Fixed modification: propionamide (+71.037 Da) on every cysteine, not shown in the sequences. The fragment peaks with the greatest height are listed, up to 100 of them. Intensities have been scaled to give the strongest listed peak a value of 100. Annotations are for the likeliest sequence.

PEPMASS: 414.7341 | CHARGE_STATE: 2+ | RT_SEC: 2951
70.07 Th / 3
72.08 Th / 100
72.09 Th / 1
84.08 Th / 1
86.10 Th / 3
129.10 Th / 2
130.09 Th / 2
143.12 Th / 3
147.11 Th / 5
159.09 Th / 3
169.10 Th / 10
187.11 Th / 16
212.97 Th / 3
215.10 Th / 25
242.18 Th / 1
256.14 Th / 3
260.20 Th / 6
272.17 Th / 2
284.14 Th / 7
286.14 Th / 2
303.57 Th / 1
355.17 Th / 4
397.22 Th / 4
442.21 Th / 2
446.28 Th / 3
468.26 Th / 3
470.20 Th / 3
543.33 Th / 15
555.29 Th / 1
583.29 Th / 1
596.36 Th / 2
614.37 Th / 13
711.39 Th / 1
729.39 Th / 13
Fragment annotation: 147.11 y1; 260.20 y2; 446.28 y3; 543.33 y4; 272.17 y4++; 614.37 y5; 729.39 y6; 215.10 b2; 286.14 b3; 129.10 y1-H2O; 130.09 y1-NH3; 242.18 y2-H2O; 187.11 a2; 169.10 int. AP; 256.14 int. PW-CO; 284.14 int. PW; 355.17 int. APW; 397.22 int. PWL; 468.26 int. APWL; 470.20 int. DAPW; 70.07 immonium P; 72.08 immonium V; 84.08 immonium K-NH3; 86.10 immonium L/I; 159.09 immonium W
Leading candidate: VDAPWLK - 99%
Modified residues: none
Calculated monoisotopic mass: 827.4541 Da
Backbone bonds with an ion: 6 of 6
Species: Bos taurus
Stretches of unproven order: none

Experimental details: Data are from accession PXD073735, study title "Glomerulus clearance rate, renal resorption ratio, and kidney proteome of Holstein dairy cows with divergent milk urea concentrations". Species sampled: Bos taurus. Sample conditions: strain: German Holstein; material: kidney cortex and medulla; medium: total mixed ration, 15% crude protein. Cleaved with trypsin. Mass spectrometer: Q Exactive HF.